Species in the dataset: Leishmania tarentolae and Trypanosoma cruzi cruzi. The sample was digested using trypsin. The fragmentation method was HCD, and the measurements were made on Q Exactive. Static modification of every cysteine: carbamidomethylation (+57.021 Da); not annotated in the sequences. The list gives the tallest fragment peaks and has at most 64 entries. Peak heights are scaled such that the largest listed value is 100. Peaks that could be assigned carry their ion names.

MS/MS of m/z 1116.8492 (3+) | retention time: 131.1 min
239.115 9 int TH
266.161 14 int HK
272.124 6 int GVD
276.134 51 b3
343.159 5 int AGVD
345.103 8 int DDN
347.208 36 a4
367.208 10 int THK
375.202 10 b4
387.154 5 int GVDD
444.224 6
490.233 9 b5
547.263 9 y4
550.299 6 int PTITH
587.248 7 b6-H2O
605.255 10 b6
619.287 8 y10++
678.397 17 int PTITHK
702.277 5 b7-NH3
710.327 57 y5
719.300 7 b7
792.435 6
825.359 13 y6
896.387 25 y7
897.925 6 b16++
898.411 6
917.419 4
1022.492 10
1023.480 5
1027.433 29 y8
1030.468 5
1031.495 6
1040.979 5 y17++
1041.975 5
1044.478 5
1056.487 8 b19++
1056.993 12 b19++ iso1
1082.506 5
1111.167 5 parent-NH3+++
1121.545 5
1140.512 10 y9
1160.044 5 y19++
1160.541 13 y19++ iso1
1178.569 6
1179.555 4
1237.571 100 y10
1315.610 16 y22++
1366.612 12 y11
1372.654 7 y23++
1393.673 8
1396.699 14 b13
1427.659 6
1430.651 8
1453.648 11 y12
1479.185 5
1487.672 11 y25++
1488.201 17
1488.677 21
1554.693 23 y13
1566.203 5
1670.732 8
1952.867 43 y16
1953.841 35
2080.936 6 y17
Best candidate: FAGVDDNPTITHKPWDTSEPLMADYGWER
Est. probability: 99%
Chemical formula: C150H214N38O48S | Monoisotopic mass: 3347.5193 Da | Precursor error: +1.9 ppm | Intensity explained: 78% | Backbone bonds with an ion: 18 of 28 | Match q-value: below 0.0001 | Protein match: 50s ribosomal protein L17, putative (LtaPh_1601600, A0A640KIQ7) | Organism: Leishmania tarentolae | Precursor neutral mass: 3347.526 Da | Order taken from the database: F1-G3, P8-I10, T11-H12, P14-D16, G26-R29